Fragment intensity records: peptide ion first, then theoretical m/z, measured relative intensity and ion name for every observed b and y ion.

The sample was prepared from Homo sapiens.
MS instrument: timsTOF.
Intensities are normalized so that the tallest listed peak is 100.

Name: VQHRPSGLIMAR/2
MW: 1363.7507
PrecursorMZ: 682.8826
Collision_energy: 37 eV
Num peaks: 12
365.193 8 b3
490.281 40 y4
521.294 41 b4
660.386 35 y6
705.379 34 b6
747.418 6 y7
762.401 31 b7
844.471 100 y8
875.485 48 b8
988.569 25 b9
1119.609 39 b10
1190.646 48 b11

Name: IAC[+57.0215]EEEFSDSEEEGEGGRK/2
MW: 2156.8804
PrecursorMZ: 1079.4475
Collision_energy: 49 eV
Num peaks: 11
417.257 25 y4
474.202 68 b4
546.299 66 y5
603.244 18 b5
603.321 69 y6
732.287 54 b6
732.363 100 y7
879.355 98 b7
1077.481 63 y10
1279.540 19 y12
1426.608 51 y13

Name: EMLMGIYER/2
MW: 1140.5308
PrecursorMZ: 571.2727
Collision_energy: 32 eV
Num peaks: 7
304.162 55 y2
467.225 100 y3
580.309 17 y4
637.330 68 y5
768.371 50 y6
881.455 77 y7
967.426 19 b8

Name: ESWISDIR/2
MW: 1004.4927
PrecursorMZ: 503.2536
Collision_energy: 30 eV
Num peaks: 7
288.203 95 y2
403.161 23 b3
403.230 33 y3
490.262 100 y4
603.346 77 y5
789.425 21 y6
876.457 30 y7

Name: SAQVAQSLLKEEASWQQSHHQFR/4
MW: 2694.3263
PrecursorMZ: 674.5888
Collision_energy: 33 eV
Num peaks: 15
287.135 100 b3
386.203 51 b4
406.202 50 y6(2+)
578.322 43 b11(2+)
587.305 34 y4
627.300 70 y9(2+)
670.816 52 y10(2+)
672.331 67 b7
724.364 30 y5
770.856 66 y12(2+)
785.415 25 b8
811.396 33 y6
835.377 97 y13(2+)
939.454 53 y7
1253.592 38 y9

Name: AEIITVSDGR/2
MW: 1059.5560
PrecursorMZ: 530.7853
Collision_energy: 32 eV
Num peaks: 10
232.140 17 y2
314.171 27 b3
347.167 17 y3
427.255 16 b4
434.199 5 y4
533.268 30 y5
634.315 100 y6
747.400 50 y7
860.484 25 y8
886.452 10 b9

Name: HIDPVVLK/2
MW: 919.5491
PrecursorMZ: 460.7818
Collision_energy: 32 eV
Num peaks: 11
251.150 12 b2
260.197 22 y2
359.265 27 y3
366.177 100 b3
463.230 28 b4
555.386 40 y5
562.298 49 b5
661.367 44 b6
670.413 18 y6
774.451 15 b7
783.497 24 y7

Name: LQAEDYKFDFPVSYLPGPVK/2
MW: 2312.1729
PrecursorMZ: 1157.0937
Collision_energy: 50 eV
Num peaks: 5
497.308 100 y5
610.392 93 y6
995.483 31 b8
1056.609 50 y10
1203.677 78 y11

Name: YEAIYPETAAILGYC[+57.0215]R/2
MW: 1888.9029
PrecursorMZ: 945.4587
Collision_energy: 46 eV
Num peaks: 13
293.113 89 b2
364.150 100 b3
477.234 81 b4
498.213 27 y3
555.234 51 y4
640.298 87 b5
668.318 40 y5
852.440 36 y7
923.477 43 y8
1109.515 7 b10
1153.567 45 y10
1250.620 75 y11
1413.683 7 y12

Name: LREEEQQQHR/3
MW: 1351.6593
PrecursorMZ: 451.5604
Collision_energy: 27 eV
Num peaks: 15
284.651 41 y4(2+)
312.178 16 y2
399.235 53 b3
413.202 41 y6(2+)
440.236 43 y3
457.222 10 b7(2+)
521.252 17 b8(2+)
528.278 50 b4
542.244 23 y8(2+)
568.295 53 y4
657.320 100 b5
696.354 17 y5
785.379 26 b6
825.396 10 y6
1041.496 12 b8

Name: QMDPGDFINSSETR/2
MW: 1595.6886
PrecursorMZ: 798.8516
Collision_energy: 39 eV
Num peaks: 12
375.133 53 b3
492.241 91 y4
579.273 85 y5
644.234 20 b6
693.316 100 y6
791.303 65 b7
806.400 45 y7
904.387 20 b8
953.469 49 y8
1068.496 73 y9
1222.570 25 y11
1337.597 33 y12

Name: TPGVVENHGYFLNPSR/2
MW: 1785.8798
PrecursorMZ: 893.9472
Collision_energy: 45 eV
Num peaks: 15
256.129 100 b3
355.198 66 b4
359.204 54 y3
454.266 40 b5
473.247 70 y4
583.309 13 b6
586.331 30 y5
697.352 29 b7
733.399 55 y6
834.410 55 b8
896.462 26 y7
953.484 51 y8
1090.543 33 y9
1204.586 11 y10
1432.697 20 y12

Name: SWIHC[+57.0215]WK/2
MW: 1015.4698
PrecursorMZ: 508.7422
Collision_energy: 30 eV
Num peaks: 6
333.192 100 y2
387.203 58 b3
493.223 77 y3
630.282 66 y4
684.292 44 b5
743.366 69 y5

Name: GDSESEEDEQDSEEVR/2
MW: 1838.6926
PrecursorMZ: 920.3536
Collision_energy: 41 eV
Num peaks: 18
260.088 52 b3
274.187 86 y2
403.230 91 y3
476.162 92 b5
532.273 78 y4
605.205 59 b6
619.305 42 y5
734.247 56 b7
734.332 36 y6
849.274 40 b8
862.390 80 y7
978.317 73 b9
991.433 29 y8
1106.376 67 b10
1106.460 100 y9
1221.403 77 b11
1364.545 15 y11
1451.577 51 y12